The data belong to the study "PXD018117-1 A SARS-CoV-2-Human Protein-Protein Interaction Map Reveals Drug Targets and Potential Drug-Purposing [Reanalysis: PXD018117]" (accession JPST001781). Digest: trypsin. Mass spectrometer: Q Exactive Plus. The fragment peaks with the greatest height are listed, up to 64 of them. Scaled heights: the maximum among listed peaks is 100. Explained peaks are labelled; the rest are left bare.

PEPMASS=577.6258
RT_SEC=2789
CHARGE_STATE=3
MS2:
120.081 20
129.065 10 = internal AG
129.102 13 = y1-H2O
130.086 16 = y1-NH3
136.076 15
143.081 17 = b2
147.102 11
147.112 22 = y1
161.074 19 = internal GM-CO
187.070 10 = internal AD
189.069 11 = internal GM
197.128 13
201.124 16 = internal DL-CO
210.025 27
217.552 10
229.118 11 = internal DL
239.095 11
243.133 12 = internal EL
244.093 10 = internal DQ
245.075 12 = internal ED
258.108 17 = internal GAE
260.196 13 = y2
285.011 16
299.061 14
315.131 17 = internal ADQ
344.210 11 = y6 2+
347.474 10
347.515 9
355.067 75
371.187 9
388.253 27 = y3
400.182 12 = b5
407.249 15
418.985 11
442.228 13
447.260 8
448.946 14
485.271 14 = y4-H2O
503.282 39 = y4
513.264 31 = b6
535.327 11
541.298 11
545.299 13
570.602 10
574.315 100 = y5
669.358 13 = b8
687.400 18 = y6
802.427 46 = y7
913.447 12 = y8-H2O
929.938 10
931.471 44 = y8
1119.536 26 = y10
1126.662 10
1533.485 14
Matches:
1. AAGAELVGMEDLADQIK (0.99)
Modifications: none; Mass error: -0.0 ppm; Backbone bonds with an ion: 13 of 16